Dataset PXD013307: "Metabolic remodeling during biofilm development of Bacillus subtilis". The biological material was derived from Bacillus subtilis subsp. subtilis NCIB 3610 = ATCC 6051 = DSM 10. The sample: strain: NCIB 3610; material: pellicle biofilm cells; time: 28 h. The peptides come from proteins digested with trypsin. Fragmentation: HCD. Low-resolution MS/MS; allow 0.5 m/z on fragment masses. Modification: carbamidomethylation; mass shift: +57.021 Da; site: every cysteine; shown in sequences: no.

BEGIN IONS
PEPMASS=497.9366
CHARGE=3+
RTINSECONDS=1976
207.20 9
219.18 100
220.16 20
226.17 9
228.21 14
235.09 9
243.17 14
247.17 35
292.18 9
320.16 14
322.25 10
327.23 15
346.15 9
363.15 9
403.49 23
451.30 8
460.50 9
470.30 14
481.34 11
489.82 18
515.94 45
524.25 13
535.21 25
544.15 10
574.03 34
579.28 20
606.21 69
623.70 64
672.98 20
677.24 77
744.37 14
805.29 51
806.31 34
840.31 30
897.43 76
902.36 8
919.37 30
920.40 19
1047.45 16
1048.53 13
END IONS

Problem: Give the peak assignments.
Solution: y(4) 579.28; y(6) 805.29; y(6)++ 403.49; y(7) 919.37; y(7)++ 460.50; y(8) 1047.45; y(8)++ 524.25; y(9)++ 574.03; y(10)++ 623.70; y(11)++ 672.98; b(2) 247.17; b(3) 346.15; y(7)-NH3 902.36; y(7)-H2O++ 451.30; a(2) 219.18; y(6) iso1 806.31; y(7) iso1 920.40; y(8) iso1 1048.53

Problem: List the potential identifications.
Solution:
- FVVVQNPEFREK - almost certain, 99%